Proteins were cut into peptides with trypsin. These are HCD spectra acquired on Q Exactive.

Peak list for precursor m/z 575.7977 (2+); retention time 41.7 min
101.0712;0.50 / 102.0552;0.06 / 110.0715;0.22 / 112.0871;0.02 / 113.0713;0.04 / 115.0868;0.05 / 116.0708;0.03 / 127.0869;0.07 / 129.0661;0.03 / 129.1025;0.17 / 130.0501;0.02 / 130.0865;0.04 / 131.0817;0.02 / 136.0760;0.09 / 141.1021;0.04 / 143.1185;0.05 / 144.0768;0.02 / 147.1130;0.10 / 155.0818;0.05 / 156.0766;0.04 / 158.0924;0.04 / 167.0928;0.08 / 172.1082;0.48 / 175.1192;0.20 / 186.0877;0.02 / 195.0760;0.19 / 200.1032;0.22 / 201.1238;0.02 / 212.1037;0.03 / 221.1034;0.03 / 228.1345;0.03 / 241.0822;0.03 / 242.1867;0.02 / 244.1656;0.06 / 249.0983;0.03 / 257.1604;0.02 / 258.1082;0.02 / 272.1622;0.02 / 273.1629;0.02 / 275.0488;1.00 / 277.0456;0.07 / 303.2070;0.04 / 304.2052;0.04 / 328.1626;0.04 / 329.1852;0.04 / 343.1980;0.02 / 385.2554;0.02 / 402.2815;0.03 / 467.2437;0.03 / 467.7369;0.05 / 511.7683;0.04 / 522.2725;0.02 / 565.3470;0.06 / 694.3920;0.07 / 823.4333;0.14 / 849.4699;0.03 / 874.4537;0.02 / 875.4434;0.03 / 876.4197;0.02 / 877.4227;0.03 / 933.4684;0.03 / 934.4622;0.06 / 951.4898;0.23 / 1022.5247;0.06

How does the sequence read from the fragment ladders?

At charge 2+, a precursor m/z of 575.7977 gives a neutral mass of 1149.581 Da.

y series from the C-terminal end, starting value H2O + H+ (19.018):
y1 175.1192: +156.1014 = R
y3 402.2815: +227.1623 = a gap (could be K + V, in either order)
y4 565.3470: +163.0655 = Y
y5 694.3920: +129.0450 = E
y6 823.4333: +129.0413 = E
y7 951.4898: +128.0565 = Q
y8 1022.5247: +71.0349 = A
From the last y ion to the whole peptide (MH+): 128.06 = A with the terminal +57.02

b series | from N-terminus | start H+ (1.007):
b1 129.0661: +128.0588 = A with the terminal +57.02
b2 200.1032: +71.0371 = A
b3 328.1626: +128.0594 = Q

What the steps support is [+57.0215]-AAQEEY[227.1623]R; they leave the rest open.

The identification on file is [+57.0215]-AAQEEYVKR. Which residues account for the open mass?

Gap 227.1623 -> VK (227.163)
Calculated mass 1149.578 Da; observed 1149.581 Da.

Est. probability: 85%
Peak assignments:
  101.0712 a1
  172.1082 a2
  951.4898 y7
  200.1032 b2
  175.1192 y1
  823.4333 y6
  136.0760 Y immonium
  694.3920 y5
  1022.5247 y8
  934.4622 y7-NH3
  565.3470 y4
  102.0552 E immonium
  467.7369 y7-NH3(2+)
  158.0924 y1-NH3
  511.7683 y8(2+)
  328.1626 b3
  467.2437 y7-H2O(2+)
  402.2815 y3
  129.0661 b1
  258.1082 QE internal
  112.0871 R-NH3 immonium
  385.2554 y3-NH3